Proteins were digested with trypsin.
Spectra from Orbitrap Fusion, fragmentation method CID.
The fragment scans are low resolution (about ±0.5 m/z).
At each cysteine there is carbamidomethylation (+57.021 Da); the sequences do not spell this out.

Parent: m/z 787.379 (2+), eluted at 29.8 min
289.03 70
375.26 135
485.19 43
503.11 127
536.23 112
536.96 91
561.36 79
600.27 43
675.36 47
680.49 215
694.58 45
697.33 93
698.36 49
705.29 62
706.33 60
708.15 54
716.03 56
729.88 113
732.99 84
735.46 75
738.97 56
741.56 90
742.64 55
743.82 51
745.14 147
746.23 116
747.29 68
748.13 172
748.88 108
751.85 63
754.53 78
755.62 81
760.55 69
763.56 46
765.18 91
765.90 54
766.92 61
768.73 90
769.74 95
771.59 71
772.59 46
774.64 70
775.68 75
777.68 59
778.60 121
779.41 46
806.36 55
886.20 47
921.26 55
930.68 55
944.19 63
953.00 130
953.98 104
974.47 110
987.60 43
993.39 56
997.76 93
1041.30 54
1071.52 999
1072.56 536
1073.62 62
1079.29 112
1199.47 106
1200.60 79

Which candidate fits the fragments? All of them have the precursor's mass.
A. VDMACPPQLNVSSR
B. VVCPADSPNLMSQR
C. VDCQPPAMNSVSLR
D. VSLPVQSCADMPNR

Answer: C
How many b and y ions does each candidate match? 4 for A, 1 for B, 13 for C and 2 for D.

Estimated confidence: 99%
Assignments: 375.26 (y3); 485.19 (b4-H2O); 503.11 (b4); 536.23 (y10^2); 561.36 (y5); 675.36 (y6); 680.49 (y12^2); 697.33 (b6); 698.36 (b6 13C); 778.60 (prec-H2O^2); 806.36 (y7); 974.47 (y9); 1071.52 (y10); 1072.56 (y10 13C); 1199.47 (b11 or y11)